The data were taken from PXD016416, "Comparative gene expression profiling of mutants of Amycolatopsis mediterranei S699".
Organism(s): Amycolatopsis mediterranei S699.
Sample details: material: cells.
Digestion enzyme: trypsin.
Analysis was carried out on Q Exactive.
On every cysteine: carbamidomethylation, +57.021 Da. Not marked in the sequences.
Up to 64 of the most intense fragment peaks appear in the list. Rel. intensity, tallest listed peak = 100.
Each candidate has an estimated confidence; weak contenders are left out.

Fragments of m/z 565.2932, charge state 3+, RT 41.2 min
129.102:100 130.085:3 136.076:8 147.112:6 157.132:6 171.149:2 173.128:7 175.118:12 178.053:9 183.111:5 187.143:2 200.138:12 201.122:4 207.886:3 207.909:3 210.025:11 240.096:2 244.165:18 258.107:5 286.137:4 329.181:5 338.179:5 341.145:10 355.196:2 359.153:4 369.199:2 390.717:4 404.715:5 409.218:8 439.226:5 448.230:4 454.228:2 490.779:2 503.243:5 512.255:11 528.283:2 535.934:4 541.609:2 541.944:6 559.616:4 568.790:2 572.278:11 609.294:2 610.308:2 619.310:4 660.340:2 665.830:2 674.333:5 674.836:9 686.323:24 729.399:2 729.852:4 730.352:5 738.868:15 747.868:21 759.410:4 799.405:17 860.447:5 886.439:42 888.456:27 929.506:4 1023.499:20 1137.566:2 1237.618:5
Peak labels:
ion	m/z
immonium Y	136.076
internal SL-CO	173.128
y1	175.118
b2-NH3	183.111
b2	200.138
internal SL	201.122
internal EQ-H2O	240.096
internal EQ	258.107
b3	329.181
y2	338.179
internal EQT-H2O	341.145
internal EQT	359.153
b7^2+	404.715
y3	409.218
b4-H2O	439.226
b8^2+	448.230
y8-H2O^2+	503.243
y8^2+	512.255
y13^3+	541.609
precursor-NH3^3+	559.616
y9^2+	568.790
y4	572.278
y10-H2O^2+	610.308
y10^2+	619.310
y11-H2O^2+	674.333
y11-NH3^2+	674.836
y5	686.323
y12-H2O^2+	738.868
y12^2+	747.868
y6	799.405
y7	886.439
y8	1023.499
y10	1237.618
Assignment: AKEQTLHSLNYAYR
Probability correct: 99%
Molecular formula: C75H116N22O23 | Monoisotopic mass: 1692.8584 Da | Precursor mass error: -0.4 ppm | Intensity explained: 55% | Protein match: Large ribosomal subunit protein bL20 (rplT, A0A9R0UBF7) | Order not fixed by the main ion series: none